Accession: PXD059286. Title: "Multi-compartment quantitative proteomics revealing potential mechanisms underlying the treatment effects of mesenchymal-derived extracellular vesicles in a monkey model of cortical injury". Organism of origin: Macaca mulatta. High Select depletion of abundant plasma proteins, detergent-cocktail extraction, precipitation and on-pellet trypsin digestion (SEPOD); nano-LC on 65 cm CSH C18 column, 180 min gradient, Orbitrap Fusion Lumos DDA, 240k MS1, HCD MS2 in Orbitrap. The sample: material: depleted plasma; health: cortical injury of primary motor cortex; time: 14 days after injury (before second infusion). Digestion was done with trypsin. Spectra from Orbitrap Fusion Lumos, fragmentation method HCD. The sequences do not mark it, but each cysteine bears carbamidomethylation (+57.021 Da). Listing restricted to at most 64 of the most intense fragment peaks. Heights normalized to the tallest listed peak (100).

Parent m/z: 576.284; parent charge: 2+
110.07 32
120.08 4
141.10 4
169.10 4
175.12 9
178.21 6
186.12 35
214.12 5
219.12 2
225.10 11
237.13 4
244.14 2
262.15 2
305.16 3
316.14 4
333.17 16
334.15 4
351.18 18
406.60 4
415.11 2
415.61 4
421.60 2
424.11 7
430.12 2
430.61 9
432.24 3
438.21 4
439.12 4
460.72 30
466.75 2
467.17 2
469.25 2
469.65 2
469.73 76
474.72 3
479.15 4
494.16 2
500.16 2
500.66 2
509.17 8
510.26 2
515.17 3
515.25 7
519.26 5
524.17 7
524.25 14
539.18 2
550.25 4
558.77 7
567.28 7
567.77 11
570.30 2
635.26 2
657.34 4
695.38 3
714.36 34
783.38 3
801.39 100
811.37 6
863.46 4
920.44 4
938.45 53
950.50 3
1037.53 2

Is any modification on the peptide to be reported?
No, nothing to report.

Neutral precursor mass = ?
With 1.00728 as the proton mass, (m/z − 1.00728) × 2 = 1150.553 Da.

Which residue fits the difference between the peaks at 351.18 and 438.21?
The gap comes to 87.03. The residue that fits is serine (S), residue mass 87.03.

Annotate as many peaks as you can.
110.07 (imm. H), 120.08 (imm. F), 175.12 (y1), 186.12 (a2), 214.12 (b2), 225.10 (int. HS), 237.13 (int. VH), 305.16 (y2-NH3), 333.17 (b3-H2O), 334.15 (b3-NH3), 351.18 (b3), 438.21 (b4), 460.72 (y8-H2O(2+)), 469.25 (y3), 469.73 (y8(2+)), 510.26 (y9-H2O(2+)), 519.26 (y9(2+)), 567.28 (precursor-H2O(2+)), 567.77 (precursor-NH3(2+)), 570.30 (y4), 657.34 (y5), 714.36 (y6), 783.38 (y7-H2O), 801.39 (y7), 920.44 (y8-H2O), 938.45 (y8)

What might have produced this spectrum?
NVHSGSTFFR
Confidence: very strong

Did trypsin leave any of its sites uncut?
Zero missed sites.

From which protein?
Inter-alpha-trypsin inhibitor heavy chain 4 (ITIH4, F7GAG4), residues 617 to 626; it is shared, with other genes numbering 1.